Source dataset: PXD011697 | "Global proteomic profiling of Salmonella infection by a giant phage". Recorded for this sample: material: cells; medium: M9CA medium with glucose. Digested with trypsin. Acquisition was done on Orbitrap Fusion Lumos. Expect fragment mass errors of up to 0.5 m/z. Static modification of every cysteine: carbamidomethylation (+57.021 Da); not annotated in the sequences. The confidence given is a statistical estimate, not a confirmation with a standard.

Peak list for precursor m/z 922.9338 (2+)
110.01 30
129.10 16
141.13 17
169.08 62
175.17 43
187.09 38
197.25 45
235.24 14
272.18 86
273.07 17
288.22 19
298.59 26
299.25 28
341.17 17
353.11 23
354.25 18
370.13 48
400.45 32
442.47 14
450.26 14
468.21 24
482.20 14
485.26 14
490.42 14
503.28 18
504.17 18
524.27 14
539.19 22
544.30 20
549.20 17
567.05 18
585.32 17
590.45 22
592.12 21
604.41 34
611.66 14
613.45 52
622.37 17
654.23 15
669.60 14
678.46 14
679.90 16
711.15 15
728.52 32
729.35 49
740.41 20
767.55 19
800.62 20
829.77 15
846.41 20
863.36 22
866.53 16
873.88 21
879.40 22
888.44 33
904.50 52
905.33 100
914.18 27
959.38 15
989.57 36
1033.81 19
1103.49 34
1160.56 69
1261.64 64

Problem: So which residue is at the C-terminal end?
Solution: Arginine (R).

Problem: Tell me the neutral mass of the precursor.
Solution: 1843.853 Da = 2 × (m/z − 1.00728).

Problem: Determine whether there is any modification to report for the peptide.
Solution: None.

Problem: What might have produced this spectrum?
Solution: GESNPVTGNTCDNVKPR - confident, 99%

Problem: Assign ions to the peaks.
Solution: 169.08 b2-H2O; 175.17 y1; 187.09 b2; 272.18 y2; 370.13 b4-H2O; 400.45 y3; 468.21 b5-NH3; 485.26 b5; 613.45 y5; 728.52 y6; 729.35 y13^2; 888.44 y7; 914.18 p-H2O^2; 989.57 y8; 1103.49 y9; 1160.56 y10; 1261.64 y11

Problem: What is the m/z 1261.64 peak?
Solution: m/z 1261.64 is labelled y11, which refers to the last 11 residues (TGNTCDNVKPR), charge 1+.